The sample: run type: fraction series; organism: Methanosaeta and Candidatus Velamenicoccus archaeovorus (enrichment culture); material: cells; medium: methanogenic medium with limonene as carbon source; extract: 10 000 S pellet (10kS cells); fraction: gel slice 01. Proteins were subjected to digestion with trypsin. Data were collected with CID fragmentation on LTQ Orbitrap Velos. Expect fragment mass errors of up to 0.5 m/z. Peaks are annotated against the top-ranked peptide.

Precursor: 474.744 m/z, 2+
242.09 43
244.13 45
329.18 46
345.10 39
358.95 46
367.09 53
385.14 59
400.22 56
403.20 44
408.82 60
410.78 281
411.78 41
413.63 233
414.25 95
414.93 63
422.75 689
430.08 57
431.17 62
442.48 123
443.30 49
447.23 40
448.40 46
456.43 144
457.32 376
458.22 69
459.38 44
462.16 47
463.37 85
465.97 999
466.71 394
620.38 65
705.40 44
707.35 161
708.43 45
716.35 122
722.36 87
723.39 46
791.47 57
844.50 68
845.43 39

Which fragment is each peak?
y2 (244.13), y5 (620.38), y6 (707.35), y7++ (410.78), b3 (242.09), b4 (329.18), b5 (457.32), b7 (705.40), p-H2O++ (465.97), p-NH3++ (466.71), b5 isotope (458.22), y6 isotope (708.43)

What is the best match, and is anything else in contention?
1. GALSQM[+15.9949]TPK (confidence 99%)

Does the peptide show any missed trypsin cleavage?
Missed sites: 0.

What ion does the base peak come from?
m/z 465.97 corresponds to p-H2O++, i.e. the whole peptide after loss of water.